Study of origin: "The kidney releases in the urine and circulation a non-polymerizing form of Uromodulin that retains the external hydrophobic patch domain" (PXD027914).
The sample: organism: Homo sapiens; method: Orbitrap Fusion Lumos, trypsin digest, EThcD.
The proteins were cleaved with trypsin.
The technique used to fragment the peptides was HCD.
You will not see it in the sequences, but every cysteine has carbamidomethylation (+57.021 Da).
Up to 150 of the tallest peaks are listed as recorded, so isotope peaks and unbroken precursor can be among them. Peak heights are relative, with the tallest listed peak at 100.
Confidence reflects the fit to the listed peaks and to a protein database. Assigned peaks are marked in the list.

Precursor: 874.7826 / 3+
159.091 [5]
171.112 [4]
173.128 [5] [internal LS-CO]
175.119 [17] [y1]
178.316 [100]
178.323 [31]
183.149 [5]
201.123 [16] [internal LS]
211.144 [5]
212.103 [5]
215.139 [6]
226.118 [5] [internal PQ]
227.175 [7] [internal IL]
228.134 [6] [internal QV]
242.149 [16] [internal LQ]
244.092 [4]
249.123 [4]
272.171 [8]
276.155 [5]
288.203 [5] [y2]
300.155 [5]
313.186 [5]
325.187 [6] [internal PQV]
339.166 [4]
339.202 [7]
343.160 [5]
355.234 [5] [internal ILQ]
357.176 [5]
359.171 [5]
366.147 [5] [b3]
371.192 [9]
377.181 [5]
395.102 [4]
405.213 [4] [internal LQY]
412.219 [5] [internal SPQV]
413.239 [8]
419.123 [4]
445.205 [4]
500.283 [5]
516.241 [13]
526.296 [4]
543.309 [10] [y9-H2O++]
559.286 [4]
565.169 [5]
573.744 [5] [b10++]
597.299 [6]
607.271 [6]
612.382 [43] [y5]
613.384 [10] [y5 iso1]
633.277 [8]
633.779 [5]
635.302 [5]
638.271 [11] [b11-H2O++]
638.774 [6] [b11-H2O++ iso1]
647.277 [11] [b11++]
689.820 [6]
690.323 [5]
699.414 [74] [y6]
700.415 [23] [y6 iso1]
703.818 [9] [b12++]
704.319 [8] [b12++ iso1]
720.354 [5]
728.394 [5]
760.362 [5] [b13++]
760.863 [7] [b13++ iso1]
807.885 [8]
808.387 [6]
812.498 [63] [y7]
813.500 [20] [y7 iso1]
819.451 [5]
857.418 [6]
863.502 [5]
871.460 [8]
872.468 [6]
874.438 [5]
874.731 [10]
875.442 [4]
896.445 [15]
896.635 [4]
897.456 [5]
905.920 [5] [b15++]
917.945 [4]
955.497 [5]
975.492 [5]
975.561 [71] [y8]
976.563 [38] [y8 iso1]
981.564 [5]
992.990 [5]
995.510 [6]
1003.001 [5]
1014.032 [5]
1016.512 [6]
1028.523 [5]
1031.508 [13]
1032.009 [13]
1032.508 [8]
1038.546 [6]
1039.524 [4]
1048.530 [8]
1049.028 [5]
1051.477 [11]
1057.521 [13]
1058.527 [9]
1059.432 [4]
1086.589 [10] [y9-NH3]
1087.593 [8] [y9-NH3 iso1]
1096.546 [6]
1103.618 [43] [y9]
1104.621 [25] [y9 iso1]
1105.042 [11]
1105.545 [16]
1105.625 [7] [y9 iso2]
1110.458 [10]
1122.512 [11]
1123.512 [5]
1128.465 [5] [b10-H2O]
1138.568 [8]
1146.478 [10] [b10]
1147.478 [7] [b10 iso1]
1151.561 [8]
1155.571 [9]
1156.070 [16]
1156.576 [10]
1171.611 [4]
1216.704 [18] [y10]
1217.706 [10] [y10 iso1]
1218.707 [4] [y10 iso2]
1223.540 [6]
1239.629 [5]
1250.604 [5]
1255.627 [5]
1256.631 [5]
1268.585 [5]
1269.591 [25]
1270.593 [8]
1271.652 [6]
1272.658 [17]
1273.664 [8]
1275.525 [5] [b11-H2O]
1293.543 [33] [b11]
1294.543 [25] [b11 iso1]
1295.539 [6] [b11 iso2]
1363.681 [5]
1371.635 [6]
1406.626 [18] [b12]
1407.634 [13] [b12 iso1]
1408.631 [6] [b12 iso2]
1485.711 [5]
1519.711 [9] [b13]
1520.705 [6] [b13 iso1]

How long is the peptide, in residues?
Residue count: 22.

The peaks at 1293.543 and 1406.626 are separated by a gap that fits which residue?
The separation is 113.083, consistent with leucine or isoleucine (L/I) at residue mass 113.084.

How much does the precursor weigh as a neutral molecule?
Computed: 2621.326 Da. Method: (m/z − 1.00728) × 3.

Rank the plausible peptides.
1. FAM[Oxidation]SSFKDESFILQYLSPQVIR (high, 99%)

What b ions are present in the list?
b3, b10, b11, b12, b13 and b15.

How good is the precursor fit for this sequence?
+2.3 ppm, based on a calculated m/z of 874.7806.

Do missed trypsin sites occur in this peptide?
1 in total, after K7.

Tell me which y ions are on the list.
y1, y2, y5, y6, y7, y8, y9 and y10.